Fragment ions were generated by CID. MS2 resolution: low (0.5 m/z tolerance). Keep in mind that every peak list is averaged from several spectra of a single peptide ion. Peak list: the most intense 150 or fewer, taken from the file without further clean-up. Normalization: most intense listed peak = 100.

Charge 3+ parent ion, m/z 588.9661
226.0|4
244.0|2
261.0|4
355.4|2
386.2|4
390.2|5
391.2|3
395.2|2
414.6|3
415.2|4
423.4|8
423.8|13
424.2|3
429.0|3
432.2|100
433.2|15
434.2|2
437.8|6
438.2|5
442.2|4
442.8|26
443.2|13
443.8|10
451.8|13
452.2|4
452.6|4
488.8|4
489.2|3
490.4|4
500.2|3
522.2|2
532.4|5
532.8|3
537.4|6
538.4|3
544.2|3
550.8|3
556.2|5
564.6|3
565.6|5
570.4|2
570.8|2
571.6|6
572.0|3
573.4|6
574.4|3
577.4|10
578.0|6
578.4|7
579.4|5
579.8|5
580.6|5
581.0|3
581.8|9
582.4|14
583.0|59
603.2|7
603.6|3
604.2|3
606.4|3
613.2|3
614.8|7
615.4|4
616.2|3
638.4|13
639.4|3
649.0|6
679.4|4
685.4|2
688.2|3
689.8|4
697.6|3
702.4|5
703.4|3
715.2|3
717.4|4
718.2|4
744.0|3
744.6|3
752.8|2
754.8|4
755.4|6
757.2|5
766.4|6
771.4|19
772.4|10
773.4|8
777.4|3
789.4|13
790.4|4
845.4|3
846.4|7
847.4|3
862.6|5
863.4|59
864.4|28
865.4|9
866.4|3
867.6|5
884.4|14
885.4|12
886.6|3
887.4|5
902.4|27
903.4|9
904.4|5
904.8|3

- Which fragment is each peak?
  y7^2 432.2, p-18^3 583.0, y7 863.4, y7 M+1 864.4, b8 902.4, b8-18^2 442.8, b7-18 771.4, b8-18 884.4, b7 789.4, b8^2 451.8, y5 638.4, b7-18 M+1 772.4, b8 M+1 903.4, y7-18^2 423.4, y6 766.4, b5 573.4, y3 390.2, b6 702.4, b7 M+1 790.4, y5 M+1 639.4

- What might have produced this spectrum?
  VIM(+15.99)NVESLPQTFENK [firm]

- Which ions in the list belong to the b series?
  b5, b6, b7 and b8.

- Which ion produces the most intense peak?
  m/z 432.2 is labelled y7^2, which refers to the last 7 residues (PQTFENK), charge 2+.

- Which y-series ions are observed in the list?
  y3, y5, y6 and y7.

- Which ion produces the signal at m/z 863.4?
  m/z 863.4 represents y7, namely the last 7 residues (PQTFENK), charge 1+.